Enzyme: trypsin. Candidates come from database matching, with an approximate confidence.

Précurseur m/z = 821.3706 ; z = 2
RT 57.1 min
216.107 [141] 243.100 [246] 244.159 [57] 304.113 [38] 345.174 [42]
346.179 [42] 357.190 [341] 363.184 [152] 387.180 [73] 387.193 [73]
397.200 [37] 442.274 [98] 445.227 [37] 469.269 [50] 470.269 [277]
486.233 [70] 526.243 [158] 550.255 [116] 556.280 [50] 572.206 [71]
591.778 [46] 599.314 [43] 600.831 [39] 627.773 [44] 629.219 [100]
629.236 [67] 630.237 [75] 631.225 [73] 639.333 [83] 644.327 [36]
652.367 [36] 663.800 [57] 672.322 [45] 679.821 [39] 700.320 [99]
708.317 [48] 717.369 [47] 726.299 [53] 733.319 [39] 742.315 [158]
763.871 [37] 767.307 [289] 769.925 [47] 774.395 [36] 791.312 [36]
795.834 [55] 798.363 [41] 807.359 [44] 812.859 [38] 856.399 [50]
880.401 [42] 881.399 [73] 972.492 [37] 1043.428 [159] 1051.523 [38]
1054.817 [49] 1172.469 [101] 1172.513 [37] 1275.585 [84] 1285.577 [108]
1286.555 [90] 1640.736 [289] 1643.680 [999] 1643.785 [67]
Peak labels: 345.174 (y3-H2O), 357.190 (b3), 363.184 (y3), 442.274 (a4), 470.269 (b4), 526.243 (y4), 599.314 (b5), 639.333 (y5), 812.859 (parent-NH3 2+), 1043.428 (y8), 1172.469 (y9), 1285.577 (y10)
Best hit: GWIIEDC(cam)EIYESK
P(correct): 99%
Modified residues: carbamidomethylation on C7 | Chemical formula: C73H108N16O25S | Mass error: -7.7 ppm | Matched intensity: 26% | Backbone bonds with an ion: 6 of 12 | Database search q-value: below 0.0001 | Observed mass: 1640.727 Da